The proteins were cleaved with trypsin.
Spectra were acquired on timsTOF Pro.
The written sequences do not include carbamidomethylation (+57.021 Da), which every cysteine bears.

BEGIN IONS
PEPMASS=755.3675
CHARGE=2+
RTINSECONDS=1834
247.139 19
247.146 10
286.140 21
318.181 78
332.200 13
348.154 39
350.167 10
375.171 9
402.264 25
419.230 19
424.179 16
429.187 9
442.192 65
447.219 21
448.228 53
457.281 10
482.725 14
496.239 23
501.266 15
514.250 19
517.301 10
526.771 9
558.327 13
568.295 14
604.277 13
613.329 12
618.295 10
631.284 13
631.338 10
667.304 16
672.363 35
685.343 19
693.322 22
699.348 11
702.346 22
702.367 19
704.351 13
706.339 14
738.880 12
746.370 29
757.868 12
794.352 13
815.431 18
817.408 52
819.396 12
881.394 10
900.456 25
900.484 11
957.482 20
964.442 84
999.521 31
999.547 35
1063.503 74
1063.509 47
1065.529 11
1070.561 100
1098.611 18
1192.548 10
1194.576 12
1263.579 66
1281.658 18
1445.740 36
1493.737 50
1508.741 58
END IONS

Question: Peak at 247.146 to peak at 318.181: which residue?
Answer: Taking the difference yields 71.035, in agreement with alanine (A), residue mass 71.037.

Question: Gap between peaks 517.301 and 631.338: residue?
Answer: The peaks are 114.037 apart, matching asparagine (N) with residue mass 114.043.

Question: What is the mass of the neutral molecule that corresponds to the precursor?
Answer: Taking the proton mass 1.00728 off the m/z and then multiplying by 2 gives 1508.720 Da.

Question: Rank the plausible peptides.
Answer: VFAEVM(ox)ADNDAALK
Estimated confidence: confident, 99%

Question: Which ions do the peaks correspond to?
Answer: 402.264: y4; 517.301: y5; 631.338: y6; 746.370: y7; 817.408: y8; 964.442: y9; 482.725: y9(2+); 1063.509: y10; 1192.548: y11; 1263.579: y12; 247.146: b2; 318.181: b3; 447.219: b4; 693.322: b6; 613.329: y6-H2O; 419.230: a4; 348.154: internal FAE